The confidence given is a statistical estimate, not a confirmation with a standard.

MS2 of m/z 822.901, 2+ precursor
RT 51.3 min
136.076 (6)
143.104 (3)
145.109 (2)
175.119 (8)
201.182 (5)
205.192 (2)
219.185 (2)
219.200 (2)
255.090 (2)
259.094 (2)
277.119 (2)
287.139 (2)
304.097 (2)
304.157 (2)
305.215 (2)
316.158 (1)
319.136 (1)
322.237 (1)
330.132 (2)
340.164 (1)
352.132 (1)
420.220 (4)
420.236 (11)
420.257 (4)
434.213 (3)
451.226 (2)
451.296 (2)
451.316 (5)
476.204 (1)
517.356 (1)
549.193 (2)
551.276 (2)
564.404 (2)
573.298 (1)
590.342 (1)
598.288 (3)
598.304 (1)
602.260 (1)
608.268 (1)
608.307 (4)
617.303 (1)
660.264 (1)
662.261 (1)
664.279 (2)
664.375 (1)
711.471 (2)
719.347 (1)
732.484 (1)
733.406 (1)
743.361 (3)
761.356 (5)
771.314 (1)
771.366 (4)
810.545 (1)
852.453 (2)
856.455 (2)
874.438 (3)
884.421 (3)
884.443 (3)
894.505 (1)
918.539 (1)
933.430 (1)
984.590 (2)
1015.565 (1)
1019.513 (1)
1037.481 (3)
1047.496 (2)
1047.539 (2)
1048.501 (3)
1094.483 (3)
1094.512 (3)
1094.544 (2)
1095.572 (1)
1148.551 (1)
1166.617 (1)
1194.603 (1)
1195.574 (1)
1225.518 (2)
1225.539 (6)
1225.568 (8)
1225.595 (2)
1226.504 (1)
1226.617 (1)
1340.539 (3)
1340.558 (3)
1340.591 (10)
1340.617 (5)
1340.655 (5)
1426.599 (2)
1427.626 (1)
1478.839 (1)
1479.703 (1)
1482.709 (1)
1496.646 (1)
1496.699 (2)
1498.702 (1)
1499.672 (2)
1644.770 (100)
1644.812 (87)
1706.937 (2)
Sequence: [iTRAQ8plex]-DMGYLYFFER
Assignment confidence: 99%
Could also be: none close
PTMs: an iTRAQ 8-plex tag on the N-terminus; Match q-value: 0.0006; Precursor neutral mass: 1643.787 Da
Ions assigned:
  136.076 immonium Y
  175.119 y1
  287.139 y2-NH3
  304.157 y2
  420.236 b1
  451.226 y3
  551.276 b2
  598.304 y4
  608.307 b3
  743.361 y5-H2O
  761.356 y5
  771.366 b4
  874.438 y6
  884.443 b5
  1019.513 y7-H2O
  1047.496 b6
  1094.544 y8
  1194.603 b7
  1225.568 y9

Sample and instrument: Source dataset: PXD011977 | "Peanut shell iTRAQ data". Organism of origin: Arachis hypogaea. Experimental condition: run type: fraction series; material: shell; extract: high-pH reversed-phase peptide fraction; itraq channels: mixed treatment conditions. Proteolysis: trypsin. Instrument = TripleTOF 5600.